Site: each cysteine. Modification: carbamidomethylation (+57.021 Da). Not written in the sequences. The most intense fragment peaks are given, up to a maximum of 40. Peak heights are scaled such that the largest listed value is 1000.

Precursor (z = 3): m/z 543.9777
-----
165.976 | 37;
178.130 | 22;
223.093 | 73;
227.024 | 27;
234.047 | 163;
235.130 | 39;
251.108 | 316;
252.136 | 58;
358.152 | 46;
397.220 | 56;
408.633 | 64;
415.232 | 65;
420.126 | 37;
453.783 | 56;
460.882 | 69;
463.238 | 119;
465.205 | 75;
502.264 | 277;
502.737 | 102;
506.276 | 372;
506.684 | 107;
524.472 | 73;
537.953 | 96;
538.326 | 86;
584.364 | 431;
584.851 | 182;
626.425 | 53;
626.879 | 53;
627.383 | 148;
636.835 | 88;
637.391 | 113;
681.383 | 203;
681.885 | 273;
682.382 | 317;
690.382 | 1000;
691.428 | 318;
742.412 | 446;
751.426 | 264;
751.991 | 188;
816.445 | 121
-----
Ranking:
  IHPDRIRDVIGPGGK (good, 90%)
Mods: none
Calculated mass: 1628.9111 Da
Mass error: +0.1 ppm
Explained intensity: 51%
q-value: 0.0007
Explained peaks:
-----
165.976 | 37 [unassigned];
178.130 | 22 [unassigned];
223.093 | 73 [unassigned];
227.024 | 27 [unassigned];
234.047 | 163 [unassigned];
235.130 | 39 [unassigned];
251.108 | 316 [unassigned];
252.136 | 58 [unassigned];
358.152 | 46 [unassigned];
397.220 | 56 [unassigned];
408.633 | 64 [unassigned];
415.232 | 65 [y5];
420.126 | 37 [unassigned];
453.783 | 56 [unassigned];
460.882 | 69 [unassigned];
463.238 | 119 [b4];
465.205 | 75 [unassigned];
502.264 | 277 [b8++];
502.737 | 102 [unassigned];
506.276 | 372 [unassigned];
506.684 | 107 [unassigned];
524.472 | 73 [unassigned];
537.953 | 96 [precursor-H2O+++];
538.326 | 86 [unassigned];
584.364 | 431 [y11++];
584.851 | 182 [unassigned];
626.425 | 53 [unassigned];
626.879 | 53 [unassigned];
627.383 | 148 [y7];
636.835 | 88 [unassigned];
637.391 | 113 [unassigned];
681.383 | 203 [y13-H2O++];
681.885 | 273 [y13-NH3++];
682.382 | 317 [y13-NH3++ M+1];
690.382 | 1000 [y13++];
691.428 | 318 [unassigned];
742.412 | 446 [y8];
751.426 | 264 [unassigned];
751.991 | 188 [unassigned];
816.445 | 121 [unassigned]
-----

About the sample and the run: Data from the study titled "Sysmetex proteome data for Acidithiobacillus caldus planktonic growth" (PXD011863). The sample is from Acidithiobacillus caldus. The sample: material: planktonic cells. Proteins were subjected to digestion with trypsin. Measurements were performed with LTQ Orbitrap Elite as the instrument. Note that fragments of known charge are reported as if singly charged.